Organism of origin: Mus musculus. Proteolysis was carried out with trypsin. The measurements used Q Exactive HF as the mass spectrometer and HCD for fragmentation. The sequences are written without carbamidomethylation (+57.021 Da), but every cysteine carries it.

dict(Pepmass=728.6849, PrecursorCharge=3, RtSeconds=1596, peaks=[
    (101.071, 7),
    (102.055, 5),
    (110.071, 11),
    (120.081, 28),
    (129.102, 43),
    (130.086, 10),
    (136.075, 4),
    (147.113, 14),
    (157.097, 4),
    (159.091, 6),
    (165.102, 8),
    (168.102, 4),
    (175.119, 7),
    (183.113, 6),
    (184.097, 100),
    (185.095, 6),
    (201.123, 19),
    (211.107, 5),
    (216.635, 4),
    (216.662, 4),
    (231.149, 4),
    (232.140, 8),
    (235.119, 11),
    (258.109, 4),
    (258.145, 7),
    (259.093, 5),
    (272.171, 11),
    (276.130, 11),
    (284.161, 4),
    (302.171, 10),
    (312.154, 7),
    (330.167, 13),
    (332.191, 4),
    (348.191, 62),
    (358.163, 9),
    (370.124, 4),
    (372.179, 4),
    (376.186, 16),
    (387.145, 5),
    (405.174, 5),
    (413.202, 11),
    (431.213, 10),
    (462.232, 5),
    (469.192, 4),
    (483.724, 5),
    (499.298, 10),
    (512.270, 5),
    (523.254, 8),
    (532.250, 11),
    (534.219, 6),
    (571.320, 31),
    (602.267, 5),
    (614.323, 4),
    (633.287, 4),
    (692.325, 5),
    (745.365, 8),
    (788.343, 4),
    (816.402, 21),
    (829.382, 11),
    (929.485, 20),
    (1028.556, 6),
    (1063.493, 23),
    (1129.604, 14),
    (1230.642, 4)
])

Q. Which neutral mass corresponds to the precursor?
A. The m/z less the proton mass (1.00728), all multiplied by 3, is 2183.033 Da.

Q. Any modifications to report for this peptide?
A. Yes. Modification list: succinylation on K1.

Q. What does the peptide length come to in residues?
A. The peptide has 16 residues.

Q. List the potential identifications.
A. K[Succinyl]FFQEEVIPHHTEWEK
Estimated confidence: 99%

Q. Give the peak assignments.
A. 147.113 -> y1 | 462.232 -> y3 | 692.325 -> y5 | 829.382 -> y6 | 483.724 -> y7 2+ | 1063.493 -> y8 | 532.250 -> y8 2+ | 376.186 -> b2 | 523.254 -> b3 | 129.102 -> y1-H2O | 130.086 -> y1-NH3 | 258.145 -> y2-H2O | 201.123 -> a1 | 348.191 -> a2 | 372.179 -> int. PHH | 405.174 -> int. FQE | 534.219 -> int. FQEE | 602.267 -> int. PHHTE | 788.343 -> int. PHHTEW | 101.071 -> Q immonium | 102.055 -> E immonium | 110.071 -> H immonium | 120.081 -> F immonium | 159.091 -> W immonium

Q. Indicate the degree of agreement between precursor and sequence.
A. The computed m/z is 728.6847; the error is therefore +0.2 ppm.